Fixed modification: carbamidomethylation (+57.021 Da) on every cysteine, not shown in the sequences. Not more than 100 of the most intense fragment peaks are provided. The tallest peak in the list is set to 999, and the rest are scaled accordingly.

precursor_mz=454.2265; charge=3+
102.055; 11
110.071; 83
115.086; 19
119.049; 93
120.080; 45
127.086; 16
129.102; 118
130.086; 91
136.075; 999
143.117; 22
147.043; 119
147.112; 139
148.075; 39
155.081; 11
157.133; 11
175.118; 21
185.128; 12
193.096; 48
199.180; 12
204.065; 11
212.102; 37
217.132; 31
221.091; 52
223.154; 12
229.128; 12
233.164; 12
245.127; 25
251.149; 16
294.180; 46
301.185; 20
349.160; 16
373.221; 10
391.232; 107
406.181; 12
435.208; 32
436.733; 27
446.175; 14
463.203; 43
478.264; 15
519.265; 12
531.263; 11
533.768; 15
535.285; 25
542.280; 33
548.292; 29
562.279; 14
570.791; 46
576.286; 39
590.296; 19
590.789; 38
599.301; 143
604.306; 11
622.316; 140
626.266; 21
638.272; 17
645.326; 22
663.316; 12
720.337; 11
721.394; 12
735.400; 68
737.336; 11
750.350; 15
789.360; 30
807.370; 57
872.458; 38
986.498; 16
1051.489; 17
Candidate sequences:
1. YGGPNHISGSPFK	0.99
PTMs: none
Formula: C62H89N17O18
Calculated mass: 1359.6571 Da
Error: +0.4 ppm
Bonds covered: 12 of 12
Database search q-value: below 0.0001
Protein: Filamin B (FLNB, A0A671XTP3)
Residues: 2474-2486
Precursor neutral mass: 1359.658 Da
Fragment assignments:
* 110.071 = Imm-H
* 120.080 = Imm-F
* 127.086 = internal-GP-CO
* 129.102 = y(1)-H2O
* 130.086 = y(1)-NH3
* 136.075 = Imm-Y
* 147.112 = y(1)
* 155.081 = internal-GP
* 193.096 = a(2)
* 212.102 = internal-PN
* 217.132 = internal-PF-CO
* 221.091 = b(2)
* 223.154 = internal-HI-CO
* 245.127 = internal-PF
* 251.149 = internal-HI
* 294.180 = y(2)
* 349.160 = internal-PNH
* 373.221 = y(3)-H2O
* 391.232 = y(3)
* 406.181 = internal-GPNH
* 436.733 = y(8)++
* 478.264 = y(4)
* 533.768 = y(10)-NH3++
* 535.285 = y(5)
* 542.280 = y(10)++
* 562.279 = y(11)-NH3++
* 570.791 = y(11)++
* 590.296 = y(12)-H2O++
* 590.789 = y(12)-NH3++
* 599.301 = y(12)++
* 604.306 = y(6)-H2O
* 622.316 = y(6)
* 626.266 = b(6)
* 735.400 = y(7)
* 872.458 = y(8)
* 986.498 = y(9)

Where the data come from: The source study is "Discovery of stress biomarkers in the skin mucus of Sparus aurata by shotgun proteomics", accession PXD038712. Source organism: Sparus aurata. Gilthead seabream were exposed to mild and more intense levels of different stressors (overcrowding, repeated net-handling, hypoxia) in triplicate tanks, with four fish per tank sampled. Skin mucus proteomes were profiled by shotgun proteomics to find minimally invasive stress biomarkers and stress-related pathway changes. Sample details: material: skin mucus; treatment: hypoxia. Proteins were digested with trypsin. Instrument used: Q Exactive.